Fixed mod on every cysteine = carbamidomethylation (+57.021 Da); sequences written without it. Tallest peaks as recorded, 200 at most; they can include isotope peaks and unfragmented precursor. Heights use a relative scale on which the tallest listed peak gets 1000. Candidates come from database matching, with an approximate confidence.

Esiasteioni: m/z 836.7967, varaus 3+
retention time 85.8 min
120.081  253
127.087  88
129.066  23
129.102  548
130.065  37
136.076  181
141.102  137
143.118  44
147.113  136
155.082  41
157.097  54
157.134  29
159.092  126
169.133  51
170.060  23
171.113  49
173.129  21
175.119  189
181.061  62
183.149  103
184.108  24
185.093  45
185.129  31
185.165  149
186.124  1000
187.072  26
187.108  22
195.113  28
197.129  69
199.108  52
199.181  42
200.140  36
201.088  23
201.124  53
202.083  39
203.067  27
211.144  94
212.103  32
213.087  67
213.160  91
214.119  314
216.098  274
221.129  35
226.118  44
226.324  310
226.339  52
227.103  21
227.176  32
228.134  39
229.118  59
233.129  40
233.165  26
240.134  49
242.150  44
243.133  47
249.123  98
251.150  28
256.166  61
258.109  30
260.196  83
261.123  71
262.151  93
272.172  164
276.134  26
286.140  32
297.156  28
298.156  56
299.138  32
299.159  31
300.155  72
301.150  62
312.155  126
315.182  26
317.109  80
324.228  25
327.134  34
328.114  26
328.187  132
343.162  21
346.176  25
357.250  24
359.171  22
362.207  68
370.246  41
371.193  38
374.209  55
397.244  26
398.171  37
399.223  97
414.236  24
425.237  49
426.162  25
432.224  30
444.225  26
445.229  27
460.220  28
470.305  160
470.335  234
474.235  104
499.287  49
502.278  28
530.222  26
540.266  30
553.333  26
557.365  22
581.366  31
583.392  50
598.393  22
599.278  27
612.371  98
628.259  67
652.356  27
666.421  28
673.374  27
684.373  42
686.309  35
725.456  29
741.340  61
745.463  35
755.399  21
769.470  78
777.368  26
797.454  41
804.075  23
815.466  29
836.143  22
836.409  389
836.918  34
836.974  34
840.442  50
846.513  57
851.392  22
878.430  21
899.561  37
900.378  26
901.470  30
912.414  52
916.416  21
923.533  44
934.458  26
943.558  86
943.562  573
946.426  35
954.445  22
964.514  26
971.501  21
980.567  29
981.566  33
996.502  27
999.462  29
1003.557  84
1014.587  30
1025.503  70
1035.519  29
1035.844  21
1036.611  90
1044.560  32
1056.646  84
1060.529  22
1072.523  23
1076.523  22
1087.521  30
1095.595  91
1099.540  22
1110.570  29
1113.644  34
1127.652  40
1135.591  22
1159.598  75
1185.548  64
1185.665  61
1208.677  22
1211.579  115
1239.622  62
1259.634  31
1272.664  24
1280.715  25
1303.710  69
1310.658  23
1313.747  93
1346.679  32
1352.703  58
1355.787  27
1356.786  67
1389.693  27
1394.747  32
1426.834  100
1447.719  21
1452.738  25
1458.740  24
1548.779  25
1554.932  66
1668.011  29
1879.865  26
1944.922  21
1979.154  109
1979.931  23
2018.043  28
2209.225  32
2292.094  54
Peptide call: NVSNDPDVIKLQEIPTFQPLLK (99%)
Modified residues: none
Formula: C114H186N28O35
Precursor mass error: +1.9 ppm
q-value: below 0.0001
Fragment matches:
ion	m/z
F immonium	120.081
y1-H2O	129.102
y1	147.113
a2	186.124
b2	214.119
y2	260.196
b3	301.150
int PDV	312.155
int SND	317.109
int PLL	324.228
int DPD	328.114
int DVI	328.187
int PTF	346.176
int KLQ	370.246
int LQE	371.193
b4-NH3	398.171
int PDVI	425.237
y4	470.335
int PTFQ	474.235
int KLQE	499.287
b5	530.222
int PDVIK	553.333
y5-NH3	581.366
y5	598.393
int PDVIKL	666.421
int PTFQPL	684.373
y6	745.463
y7	846.513
y8	943.562
b9	954.445
y17-NH3++	981.566
y9	1056.646
y11	1313.747
y12	1426.834
b13	1452.738
b14-NH3	1548.779
y13	1554.932
y14	1668.011
y17	1979.154

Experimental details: The biological material was derived from Rattus norvegicus. Digestion protease: trypsin. Which instrument? Orbitrap Exploris 480.